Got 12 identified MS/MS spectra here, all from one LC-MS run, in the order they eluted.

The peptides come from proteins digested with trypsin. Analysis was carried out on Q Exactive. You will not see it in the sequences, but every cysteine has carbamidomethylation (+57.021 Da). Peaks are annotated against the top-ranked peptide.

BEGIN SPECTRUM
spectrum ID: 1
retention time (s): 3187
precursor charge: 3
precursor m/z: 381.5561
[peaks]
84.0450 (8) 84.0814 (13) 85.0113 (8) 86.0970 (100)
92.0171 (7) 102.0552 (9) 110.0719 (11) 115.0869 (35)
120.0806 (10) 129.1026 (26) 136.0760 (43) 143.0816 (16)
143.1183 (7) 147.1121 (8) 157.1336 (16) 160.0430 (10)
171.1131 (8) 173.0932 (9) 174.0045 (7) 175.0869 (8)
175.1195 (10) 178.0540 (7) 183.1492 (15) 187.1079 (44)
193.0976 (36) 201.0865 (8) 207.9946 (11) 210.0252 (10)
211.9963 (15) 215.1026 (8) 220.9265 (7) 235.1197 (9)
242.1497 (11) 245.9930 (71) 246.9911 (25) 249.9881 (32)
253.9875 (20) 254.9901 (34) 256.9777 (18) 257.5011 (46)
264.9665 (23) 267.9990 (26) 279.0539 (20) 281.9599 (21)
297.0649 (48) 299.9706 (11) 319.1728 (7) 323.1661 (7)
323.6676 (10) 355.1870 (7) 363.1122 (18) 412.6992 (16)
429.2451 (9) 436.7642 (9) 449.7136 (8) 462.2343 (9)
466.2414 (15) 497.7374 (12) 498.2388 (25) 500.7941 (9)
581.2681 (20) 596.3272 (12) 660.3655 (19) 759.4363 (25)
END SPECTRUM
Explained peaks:
84.0450 immonium E-H2O
84.0814 immonium K-NH3
86.0970 immonium L/I
102.0552 immonium E
115.0869 a2
129.1026 y1-H2O
143.0816 b2
147.1121 y1
436.7642 y7++
500.7941 y9++
660.3655 y5
759.4363 y6
Candidate: AAGAIVEEVRK
Confidence: secure, 99%
Monoisotopic mass: 1141.6455 Da; Precursor mass error: +0.8 ppm; Order not shown by the fragments: G3-A4, E7-R10

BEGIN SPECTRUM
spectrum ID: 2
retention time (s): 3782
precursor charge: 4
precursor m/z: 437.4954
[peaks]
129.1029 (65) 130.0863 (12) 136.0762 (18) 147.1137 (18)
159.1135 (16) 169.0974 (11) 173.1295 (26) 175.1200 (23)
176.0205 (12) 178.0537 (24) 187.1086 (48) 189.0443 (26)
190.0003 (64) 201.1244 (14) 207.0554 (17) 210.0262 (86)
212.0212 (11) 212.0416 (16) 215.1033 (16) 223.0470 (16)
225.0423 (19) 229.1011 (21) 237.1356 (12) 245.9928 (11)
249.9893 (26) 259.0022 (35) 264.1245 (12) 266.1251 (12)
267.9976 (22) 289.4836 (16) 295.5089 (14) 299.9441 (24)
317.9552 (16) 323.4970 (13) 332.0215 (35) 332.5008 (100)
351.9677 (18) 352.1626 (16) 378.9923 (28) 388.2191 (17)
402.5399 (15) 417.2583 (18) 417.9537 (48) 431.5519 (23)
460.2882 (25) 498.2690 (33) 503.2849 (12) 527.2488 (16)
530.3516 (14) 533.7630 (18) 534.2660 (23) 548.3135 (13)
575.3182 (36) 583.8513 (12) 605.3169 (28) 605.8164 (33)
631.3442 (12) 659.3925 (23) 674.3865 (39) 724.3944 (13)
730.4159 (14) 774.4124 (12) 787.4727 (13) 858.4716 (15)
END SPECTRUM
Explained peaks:
129.1029 y1-H2O
130.0863 y1-NH3
147.1137 y1
159.1135 a2
169.0974 b2-H2O
187.1086 b2
460.2882 y5
575.3182 y6
674.3865 y7
724.3944 y14++
787.4727 y8
Candidate: VSISKENTTIVDGAGKK
Confidence: probable, 90%
Monoisotopic mass: 1745.9523 Da; Precursor mass error: +0.1 ppm; Order not shown by the fragments: V1-S2, S4-T9, G13-K16
Probably co-isolated: VDVHQVQDQLK [z=3] - b2 215.1033, y4 503.2849, y5 631.3442, y6 730.4159, y7 858.4716

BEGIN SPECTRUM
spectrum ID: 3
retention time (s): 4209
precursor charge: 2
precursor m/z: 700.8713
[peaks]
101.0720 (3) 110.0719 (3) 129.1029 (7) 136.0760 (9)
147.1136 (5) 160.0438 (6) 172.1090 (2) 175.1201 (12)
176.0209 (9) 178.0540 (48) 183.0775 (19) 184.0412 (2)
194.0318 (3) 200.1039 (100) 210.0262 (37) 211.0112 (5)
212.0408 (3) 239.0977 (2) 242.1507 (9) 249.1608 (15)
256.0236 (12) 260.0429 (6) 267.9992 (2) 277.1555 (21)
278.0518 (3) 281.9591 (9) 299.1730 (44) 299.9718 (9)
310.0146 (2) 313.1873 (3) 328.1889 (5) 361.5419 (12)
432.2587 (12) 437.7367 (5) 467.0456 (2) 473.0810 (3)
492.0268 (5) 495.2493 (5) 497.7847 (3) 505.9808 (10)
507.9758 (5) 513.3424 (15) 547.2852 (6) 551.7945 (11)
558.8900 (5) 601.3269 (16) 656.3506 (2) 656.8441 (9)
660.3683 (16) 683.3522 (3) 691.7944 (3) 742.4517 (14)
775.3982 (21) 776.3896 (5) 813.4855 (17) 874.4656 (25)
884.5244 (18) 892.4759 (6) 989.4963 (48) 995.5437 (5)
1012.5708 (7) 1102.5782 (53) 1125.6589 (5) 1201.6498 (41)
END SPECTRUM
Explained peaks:
101.0720 immonium Q
172.1090 a2
175.1201 y1
183.0775 b2-NH3
200.1039 b2
299.1730 b3
328.1889 int VLD
432.2587 y3
437.7367 y7++
495.2493 y8++
547.2852 y4
551.7945 y9++
601.3269 y10++
656.3506 y11-H2O++
656.8441 y11-NH3++
660.3683 y5
775.3982 y6
874.4656 y7
989.4963 y8
1102.5782 y9
1201.6498 y10
Candidate: AQVLDVDIDKER
Confidence: secure, 99%
Monoisotopic mass: 1399.7307 Da; Precursor mass error: -1.9 ppm; Order not shown by the fragments: A1-Q2, K10-E11
Probably co-isolated: IYIQAAGATPVVAK [z=2] - y1 147.1136, b2 277.1555, y5 513.3424, y8 742.4517, y9 813.4855, y10 884.5244

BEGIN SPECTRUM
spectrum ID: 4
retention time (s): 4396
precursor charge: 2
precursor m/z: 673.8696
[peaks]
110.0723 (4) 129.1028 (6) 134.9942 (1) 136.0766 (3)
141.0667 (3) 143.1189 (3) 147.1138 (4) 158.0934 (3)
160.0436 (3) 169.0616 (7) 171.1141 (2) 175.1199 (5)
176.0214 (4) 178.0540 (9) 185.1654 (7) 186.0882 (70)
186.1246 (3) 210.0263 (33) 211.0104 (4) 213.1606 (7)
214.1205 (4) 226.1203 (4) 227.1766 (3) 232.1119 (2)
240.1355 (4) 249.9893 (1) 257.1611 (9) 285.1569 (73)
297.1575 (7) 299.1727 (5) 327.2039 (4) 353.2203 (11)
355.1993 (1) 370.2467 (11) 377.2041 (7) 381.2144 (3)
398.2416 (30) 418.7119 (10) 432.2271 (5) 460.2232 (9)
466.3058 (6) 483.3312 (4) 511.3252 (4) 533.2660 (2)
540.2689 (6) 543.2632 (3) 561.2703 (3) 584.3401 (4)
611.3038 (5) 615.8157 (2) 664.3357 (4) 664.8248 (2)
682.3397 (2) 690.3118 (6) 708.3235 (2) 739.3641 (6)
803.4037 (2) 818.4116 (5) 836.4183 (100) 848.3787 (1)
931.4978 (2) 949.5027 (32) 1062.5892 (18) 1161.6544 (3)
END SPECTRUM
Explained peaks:
129.1028 y1-H2O
136.0766 immonium Y
147.1138 y1
158.0934 a2
169.0616 b2-NH3
185.1654 int VI-CO
186.0882 b2
186.1246 int NV-CO
213.1606 int VI
214.1205 int NV
226.1203 int PGA
227.1766 int IL
257.1611 a3
285.1569 b3
297.1575 int PGAA
327.2039 int NVI
370.2467 a4
377.2041 y3
381.2144 b4-NH3
398.2416 b4
418.7119 y8++
460.2232 int PGAAY
483.3312 a5
511.3252 b5
540.2689 y4
561.2703 int PGAAYT
611.3038 y5
664.3357 y6-H2O
682.3397 y6
739.3641 y7
818.4116 y8-H2O
836.4183 y8
931.4978 y9-H2O
949.5027 y9
1062.5892 y10
1161.6544 y11
Candidate: ANVILPGAAYTEK
Confidence: secure, 99%
Monoisotopic mass: 1345.7242 Da; Precursor mass error: +0.4 ppm; Order not shown by the fragments: A1-N2, T11-E12

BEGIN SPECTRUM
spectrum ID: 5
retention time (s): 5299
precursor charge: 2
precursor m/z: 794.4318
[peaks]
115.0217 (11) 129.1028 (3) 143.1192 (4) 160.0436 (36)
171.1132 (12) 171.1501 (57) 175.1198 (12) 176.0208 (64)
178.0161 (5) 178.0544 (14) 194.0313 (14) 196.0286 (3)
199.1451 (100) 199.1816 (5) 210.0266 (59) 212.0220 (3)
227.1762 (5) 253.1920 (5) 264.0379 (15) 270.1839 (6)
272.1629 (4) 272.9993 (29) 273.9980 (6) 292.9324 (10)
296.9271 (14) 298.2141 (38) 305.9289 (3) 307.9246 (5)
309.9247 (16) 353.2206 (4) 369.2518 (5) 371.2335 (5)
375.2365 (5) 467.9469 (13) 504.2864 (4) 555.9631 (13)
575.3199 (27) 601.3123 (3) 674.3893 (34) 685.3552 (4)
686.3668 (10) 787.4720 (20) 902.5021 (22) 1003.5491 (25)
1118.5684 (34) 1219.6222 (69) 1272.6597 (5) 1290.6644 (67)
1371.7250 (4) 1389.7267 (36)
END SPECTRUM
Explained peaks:
143.1192 int VA-CO
171.1132 int VA
171.1501 a2
175.1198 y1
199.1451 b2
270.1839 int VVA
272.1629 int VAT
298.2141 b3
369.2518 b4
371.2335 int VVAT
375.2365 y3
504.2864 y4
575.3199 y5
601.3123 y11-H2O++
674.3893 y6
686.3668 b7
787.4720 y7
902.5021 y8
1003.5491 y9
1118.5684 y10
1219.6222 y11
1272.6597 y12-H2O
1290.6644 y12
1371.7250 y13-H2O
1389.7267 y13
Candidate: VVVATDTDIVAETVR
Confidence: secure, 99%
Monoisotopic mass: 1586.8516 Da; Precursor mass error: -1.6 ppm; Order not shown by the fragments: T13-V14

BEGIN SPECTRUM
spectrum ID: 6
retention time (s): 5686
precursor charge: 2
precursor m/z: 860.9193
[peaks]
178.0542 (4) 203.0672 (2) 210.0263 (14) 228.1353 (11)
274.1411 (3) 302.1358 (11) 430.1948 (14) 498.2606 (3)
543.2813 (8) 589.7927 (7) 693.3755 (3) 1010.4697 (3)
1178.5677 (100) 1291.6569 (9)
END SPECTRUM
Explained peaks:
203.0672 b2
228.1353 int VQ
274.1411 a3
302.1358 b3
430.1948 b4
543.2813 b5
589.7927 y11++
693.3755 y6
1010.4697 y9
1178.5677 y11
1291.6569 y12
Candidate: SDVQLPAGMEGYGIQR
Confidence: probable, 90%
Monoisotopic mass: 1719.8250 Da; Precursor mass error: -0.6 ppm; Order not shown by the fragments: S1-D2, P6-A7, G8-E10, G11-R16

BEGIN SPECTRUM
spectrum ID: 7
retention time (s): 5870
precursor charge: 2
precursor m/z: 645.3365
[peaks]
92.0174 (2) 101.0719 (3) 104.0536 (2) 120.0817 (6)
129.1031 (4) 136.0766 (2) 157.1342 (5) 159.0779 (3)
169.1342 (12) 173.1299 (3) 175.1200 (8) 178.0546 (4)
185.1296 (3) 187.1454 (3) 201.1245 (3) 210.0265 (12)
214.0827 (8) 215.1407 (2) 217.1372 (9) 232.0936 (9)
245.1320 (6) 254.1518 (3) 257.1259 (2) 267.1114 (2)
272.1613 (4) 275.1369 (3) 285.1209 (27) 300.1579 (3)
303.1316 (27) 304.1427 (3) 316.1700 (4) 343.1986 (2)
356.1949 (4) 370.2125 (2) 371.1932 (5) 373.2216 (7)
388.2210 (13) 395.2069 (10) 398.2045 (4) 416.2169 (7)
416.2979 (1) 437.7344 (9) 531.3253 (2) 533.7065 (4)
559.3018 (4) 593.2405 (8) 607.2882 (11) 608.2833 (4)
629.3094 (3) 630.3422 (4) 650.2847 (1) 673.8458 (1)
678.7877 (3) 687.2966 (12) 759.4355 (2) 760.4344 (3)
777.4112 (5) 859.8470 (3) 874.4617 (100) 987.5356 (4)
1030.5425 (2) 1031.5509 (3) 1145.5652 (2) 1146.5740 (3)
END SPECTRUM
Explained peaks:
120.0817 immonium F
157.1342 int AI-CO
159.0779 int SA
175.1200 y1
185.1296 int AI
214.0827 b3-H2O
232.0936 b3
245.1320 int PF
254.1518 int SAI-H2O
272.1613 int SAI
275.1369 a4
285.1209 b4-H2O
303.1316 b4
316.1700 int PFA
356.1949 y3-NH3
373.2216 y3
388.2210 a5
398.2045 b5-H2O
416.2169 b5
437.7344 y7++
559.3018 y4
630.3422 y5
777.4112 y6
874.4617 y7
Candidate: SGSAIPFAWPTR
Confidence: secure, 99%
Monoisotopic mass: 1288.6564 Da; Precursor mass error: +1.6 ppm; Order not shown by the fragments: S1-S3, P10-T11

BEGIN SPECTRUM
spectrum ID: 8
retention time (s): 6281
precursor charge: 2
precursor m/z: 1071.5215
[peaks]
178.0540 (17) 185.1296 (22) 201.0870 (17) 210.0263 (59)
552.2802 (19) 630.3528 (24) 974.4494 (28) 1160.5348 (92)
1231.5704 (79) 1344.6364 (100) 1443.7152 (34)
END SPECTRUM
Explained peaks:
185.1296 b2
201.0870 int AE
552.2802 b7-H2O
630.3528 y6
974.4494 y9
1160.5348 y10
1231.5704 y11
1344.6364 y12
1443.7152 y13
Candidate: ALAEGGAEVLAWDDNPESVAK
Confidence: probable, 90%
Monoisotopic mass: 2141.0277 Da; Precursor mass error: +0.4 ppm; Order not shown by the fragments: A1-L2, A3-E8, D13-N15, P16-K21

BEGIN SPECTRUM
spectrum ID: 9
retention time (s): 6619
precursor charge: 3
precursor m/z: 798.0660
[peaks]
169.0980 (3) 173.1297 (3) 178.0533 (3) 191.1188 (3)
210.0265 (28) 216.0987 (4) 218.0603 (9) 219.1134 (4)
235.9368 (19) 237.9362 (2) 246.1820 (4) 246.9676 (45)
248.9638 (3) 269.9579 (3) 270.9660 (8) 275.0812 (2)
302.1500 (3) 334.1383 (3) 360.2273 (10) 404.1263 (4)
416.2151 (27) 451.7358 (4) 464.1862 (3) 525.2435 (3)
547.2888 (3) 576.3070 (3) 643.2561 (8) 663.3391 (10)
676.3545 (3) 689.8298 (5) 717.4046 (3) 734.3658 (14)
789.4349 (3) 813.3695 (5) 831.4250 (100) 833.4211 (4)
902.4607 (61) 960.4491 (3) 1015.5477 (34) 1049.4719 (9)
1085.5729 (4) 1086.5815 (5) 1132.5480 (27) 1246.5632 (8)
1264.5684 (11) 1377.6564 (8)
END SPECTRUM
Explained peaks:
169.0980 int AP
191.1188 int FA-CO
216.0987 int TN
218.0603 b2
219.1134 int FA
246.1820 y2
275.0812 b3
360.2273 y4
404.1263 b4
416.2151 y9++
451.7358 y10++
576.3070 y6
643.2561 b7-H2O
663.3391 y7
734.3658 y8
813.3695 b9-H2O
831.4250 y9
902.4607 y10
1015.5477 y11
1049.4719 b11
1246.5632 b13-H2O
1264.5684 b13
1377.6564 b14
Candidate: GCGEGTVGIFATNIIAPASSEGGVK
Confidence: secure, 99%
Monoisotopic mass: 2391.1740 Da; Precursor mass error: +0.9 ppm; Order not shown by the fragments: G1-C2, G5-A11, T12-N13, S20-E21, V24-K25

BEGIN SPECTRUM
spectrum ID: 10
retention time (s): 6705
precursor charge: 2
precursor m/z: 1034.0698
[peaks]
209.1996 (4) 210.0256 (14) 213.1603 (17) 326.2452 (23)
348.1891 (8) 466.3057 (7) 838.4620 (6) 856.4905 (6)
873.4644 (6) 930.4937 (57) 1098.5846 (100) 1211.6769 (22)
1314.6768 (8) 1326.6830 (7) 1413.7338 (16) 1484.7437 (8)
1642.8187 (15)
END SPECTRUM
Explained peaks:
213.1603 b2
326.2452 b3
348.1891 y4
838.4620 b9-H2O
856.4905 b9
930.4937 y10
1098.5846 y12
1211.6769 y13
1326.6830 y14
1413.7338 y15
1484.7437 y16
1642.8187 y18
Candidate: VLLVSAASDLPAPGTDLVSGGK
Confidence: probable, 90%
Monoisotopic mass: 2066.1259 Da; Precursor mass error: -0.4 ppm; Order not shown by the fragments: V1-L2, S5-A6, P11-A12, P13-V18, S19-K22

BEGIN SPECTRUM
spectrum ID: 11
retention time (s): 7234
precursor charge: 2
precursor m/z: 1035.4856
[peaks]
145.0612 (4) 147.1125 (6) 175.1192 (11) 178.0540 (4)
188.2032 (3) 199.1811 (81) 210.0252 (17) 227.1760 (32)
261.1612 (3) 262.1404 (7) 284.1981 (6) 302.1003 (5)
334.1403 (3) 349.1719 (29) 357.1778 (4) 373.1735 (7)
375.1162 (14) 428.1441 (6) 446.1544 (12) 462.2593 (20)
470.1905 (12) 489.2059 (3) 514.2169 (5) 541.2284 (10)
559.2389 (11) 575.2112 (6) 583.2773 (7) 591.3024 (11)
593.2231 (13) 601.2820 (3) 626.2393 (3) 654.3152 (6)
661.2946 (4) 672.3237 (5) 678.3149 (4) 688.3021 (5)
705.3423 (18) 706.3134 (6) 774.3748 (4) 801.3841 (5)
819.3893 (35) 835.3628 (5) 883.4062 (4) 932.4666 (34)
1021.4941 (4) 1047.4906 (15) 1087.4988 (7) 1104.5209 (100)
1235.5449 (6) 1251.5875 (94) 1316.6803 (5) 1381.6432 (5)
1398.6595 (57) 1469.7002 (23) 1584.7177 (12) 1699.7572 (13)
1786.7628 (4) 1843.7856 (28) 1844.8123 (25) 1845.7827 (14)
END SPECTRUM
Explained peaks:
145.0612 int GS
147.1125 y1
199.1811 a2
227.1760 b2
262.1404 y2
284.1981 b3
302.1003 int DDA
334.1403 int DAF
349.1719 y3
357.1778 int NEL
373.1735 int IGSD
375.1162 int GSDD
462.2593 y4
583.2773 b6-H2O
591.3024 y5
601.2820 b6
654.3152 b7-H2O
672.3237 b7
688.3021 y6-NH3
705.3423 y6
801.3841 b8-H2O
819.3893 b8
932.4666 y8
1047.4906 y9
1087.4988 y10-NH3
1104.5209 y10
1251.5875 b12
1381.6432 y12-NH3
1398.6595 y12
1469.7002 y13
1584.7177 y14
1699.7572 y15
1786.7628 y16
1843.7856 y17
Candidate: LIGSDDAFFGDLNNELSDK
Confidence: secure, 99%
Monoisotopic mass: 2068.9589 Da; Precursor mass error: -1.1 ppm; Order not shown by the fragments: none

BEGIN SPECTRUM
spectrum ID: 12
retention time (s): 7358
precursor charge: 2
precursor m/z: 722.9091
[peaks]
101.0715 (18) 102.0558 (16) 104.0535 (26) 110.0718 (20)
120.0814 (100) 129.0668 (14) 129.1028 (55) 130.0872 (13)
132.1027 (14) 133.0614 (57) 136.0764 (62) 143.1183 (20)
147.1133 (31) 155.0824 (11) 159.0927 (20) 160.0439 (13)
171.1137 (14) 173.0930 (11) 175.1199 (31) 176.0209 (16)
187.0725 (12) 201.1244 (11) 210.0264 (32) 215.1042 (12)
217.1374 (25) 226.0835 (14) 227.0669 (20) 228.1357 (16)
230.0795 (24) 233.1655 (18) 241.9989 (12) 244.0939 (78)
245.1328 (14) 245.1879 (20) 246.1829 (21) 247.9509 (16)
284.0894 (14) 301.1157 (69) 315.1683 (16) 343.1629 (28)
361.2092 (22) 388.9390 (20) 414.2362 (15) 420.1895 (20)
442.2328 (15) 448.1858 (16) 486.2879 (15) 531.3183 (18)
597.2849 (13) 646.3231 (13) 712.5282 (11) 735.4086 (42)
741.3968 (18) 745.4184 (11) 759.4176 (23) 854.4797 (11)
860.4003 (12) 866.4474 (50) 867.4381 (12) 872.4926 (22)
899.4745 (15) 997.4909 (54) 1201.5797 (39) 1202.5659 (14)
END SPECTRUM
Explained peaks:
101.0715 immonium Q
104.0535 immonium M
132.1027 y1
217.1374 a2
245.1328 b2
245.1879 y2
646.3231 b6
741.3968 b7-H2O
759.4176 b7
854.4797 b8-H2O
872.4926 b8
Candidate: MLTAQTLIVDGGIL
Confidence: probable, 90%
Monoisotopic mass: 1443.8007 Da; Precursor mass error: +2.0 ppm; Order not shown by the fragments: M1-L2, T3-T6, V9-G12
Probably co-isolated: DQGFMMGFGIDVK [z=2] - y1 147.1133, b2 244.0939, y2 246.1829, b3 301.1157, y3 361.2092, b4 448.1858, y5 531.3183, y7 735.4086, y8 866.4474, y9 997.4909, y11 1201.5797